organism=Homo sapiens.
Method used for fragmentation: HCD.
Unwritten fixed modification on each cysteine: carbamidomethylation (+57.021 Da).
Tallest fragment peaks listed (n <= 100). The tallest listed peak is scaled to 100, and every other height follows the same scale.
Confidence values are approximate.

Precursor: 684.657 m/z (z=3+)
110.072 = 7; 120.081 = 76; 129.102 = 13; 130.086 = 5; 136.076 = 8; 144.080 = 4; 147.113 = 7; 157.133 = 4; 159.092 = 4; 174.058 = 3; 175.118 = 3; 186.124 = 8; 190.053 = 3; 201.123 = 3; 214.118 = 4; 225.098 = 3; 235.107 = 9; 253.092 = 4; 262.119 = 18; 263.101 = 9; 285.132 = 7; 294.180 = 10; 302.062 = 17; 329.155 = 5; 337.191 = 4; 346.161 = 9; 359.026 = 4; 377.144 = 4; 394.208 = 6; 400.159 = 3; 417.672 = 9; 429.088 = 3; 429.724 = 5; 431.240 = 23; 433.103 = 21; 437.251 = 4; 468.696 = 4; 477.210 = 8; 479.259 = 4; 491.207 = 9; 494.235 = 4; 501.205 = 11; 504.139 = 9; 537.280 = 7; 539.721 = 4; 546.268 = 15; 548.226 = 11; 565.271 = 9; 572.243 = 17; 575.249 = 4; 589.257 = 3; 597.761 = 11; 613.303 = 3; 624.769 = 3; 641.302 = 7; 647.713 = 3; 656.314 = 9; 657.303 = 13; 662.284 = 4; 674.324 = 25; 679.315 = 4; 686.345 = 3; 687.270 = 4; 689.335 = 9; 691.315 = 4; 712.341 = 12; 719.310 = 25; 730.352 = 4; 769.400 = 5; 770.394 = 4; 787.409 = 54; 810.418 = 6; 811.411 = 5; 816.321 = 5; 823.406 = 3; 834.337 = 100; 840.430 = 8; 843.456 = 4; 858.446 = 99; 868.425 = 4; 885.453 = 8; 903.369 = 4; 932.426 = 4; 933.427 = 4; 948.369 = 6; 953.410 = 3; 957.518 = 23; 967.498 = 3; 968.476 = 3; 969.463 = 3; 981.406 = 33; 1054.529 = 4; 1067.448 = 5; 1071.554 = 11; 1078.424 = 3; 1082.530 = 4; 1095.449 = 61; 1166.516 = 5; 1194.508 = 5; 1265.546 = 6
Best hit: GDRGDAFDFNVALQDHFK (prob. 99%)
Modifications: none; Theoretical neutral mass: 2050.9497 Da; Protein: Adaptin ear-binding coat-associated protein 2 (NECAP2, Q9NVZ3); Organism: Homo sapiens
Assigned peaks: 110.07 Imm-H, 120.08 Imm-F, 129.10 y1-H2O, 130.09 y1-NH3, 147.11 y1, 186.12 int(NV-CO), 214.12 int(NV), 225.10 int(DH-CO), 235.11 int(FD-CO), 253.09 int(DH), 262.12 int(FN), 263.10 int(FD), 285.13 int(HF), 294.18 y2, 329.16 b3, 377.14 int(DFN), 394.21 y6++, 400.16 int(DHF), 417.67 b8++, 429.72 y7++, 431.24 y3, 479.26 y8++, 491.21 b9++, 494.24 int(LQDH), 501.21 b5, 539.72 b10-NH3++, 546.27 y4, 548.23 b10++, 572.24 b6, 597.76 b11++, 624.77 b12-NH3++, 656.31 y5-H2O, 657.30 y5-NH3, 674.32 y5, 691.32 a7, 719.31 b7, 769.40 y6-H2O, 787.41 y6, 816.32 b8-H2O, 834.34 b8, 840.43 y7-H2O, 858.45 y7, 953.41 a9, 957.52 y8, 981.41 b9, 1054.53 y9-NH3, 1067.45 a10, 1071.55 y9, 1078.42 b10-NH3, 1095.45 b10, 1166.52 a11, 1194.51 b11, 1265.55 b12